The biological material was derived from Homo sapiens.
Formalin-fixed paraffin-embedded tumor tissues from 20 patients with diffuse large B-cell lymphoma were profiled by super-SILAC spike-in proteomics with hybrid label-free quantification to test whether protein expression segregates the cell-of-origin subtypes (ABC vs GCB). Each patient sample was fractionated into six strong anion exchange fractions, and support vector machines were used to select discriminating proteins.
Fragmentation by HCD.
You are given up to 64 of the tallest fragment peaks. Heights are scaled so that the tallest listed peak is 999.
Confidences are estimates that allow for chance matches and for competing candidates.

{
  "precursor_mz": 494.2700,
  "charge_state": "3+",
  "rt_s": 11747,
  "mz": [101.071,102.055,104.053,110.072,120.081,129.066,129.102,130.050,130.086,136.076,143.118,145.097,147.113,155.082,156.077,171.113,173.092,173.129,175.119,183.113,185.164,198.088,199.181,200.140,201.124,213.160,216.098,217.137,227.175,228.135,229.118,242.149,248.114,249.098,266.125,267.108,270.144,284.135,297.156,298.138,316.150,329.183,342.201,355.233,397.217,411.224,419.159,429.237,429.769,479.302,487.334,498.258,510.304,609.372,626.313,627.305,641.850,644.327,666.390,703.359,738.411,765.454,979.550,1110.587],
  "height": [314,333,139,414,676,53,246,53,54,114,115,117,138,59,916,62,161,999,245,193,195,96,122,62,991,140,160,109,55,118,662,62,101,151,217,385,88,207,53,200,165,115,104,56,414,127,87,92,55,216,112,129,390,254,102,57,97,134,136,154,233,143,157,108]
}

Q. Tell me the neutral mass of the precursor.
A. Neutral mass: 1479.788 Da; formula: (m/z − 1.00728) × 3.

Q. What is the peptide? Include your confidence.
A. VESLSQVEVILQH, probability 99%

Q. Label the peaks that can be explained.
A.
156.077,y1
284.135,y2
397.217,y3
510.304,y4
609.372,y5
738.411,y6
229.118,b2
316.150,b3
429.237,b4
644.327,b6
266.125,y2-18
267.108,y2-17
298.138,b3-18
411.224,b4-18
498.258,b5-18
626.313,b6-18
627.305,b6-17
201.124,a2
185.164,internal-VI-28
198.088,internal-SQ-18
199.181,internal-IL-28
200.140,internal-QV-28
213.160,internal-VI
216.098,internal-SQ
227.175,internal-IL
228.135,internal-QV
242.149,internal-LQ
329.183,internal-LSQ
342.201,internal-EVI
355.233,internal-ILQ
101.071,immonium Q
102.055,immonium E
110.072,immonium H

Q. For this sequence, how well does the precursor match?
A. -3.5 ppm, based on a calculated m/z of 494.2717.

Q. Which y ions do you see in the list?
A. y1, y2, y3, y4, y5 and y6.

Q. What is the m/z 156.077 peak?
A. Ion y1 is the peak at m/z 156.077: the last residue (H), charge 1+.

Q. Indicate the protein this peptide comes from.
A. Laminin subunit beta-1 (LAMB1, P07942), residues 1551 to 1563.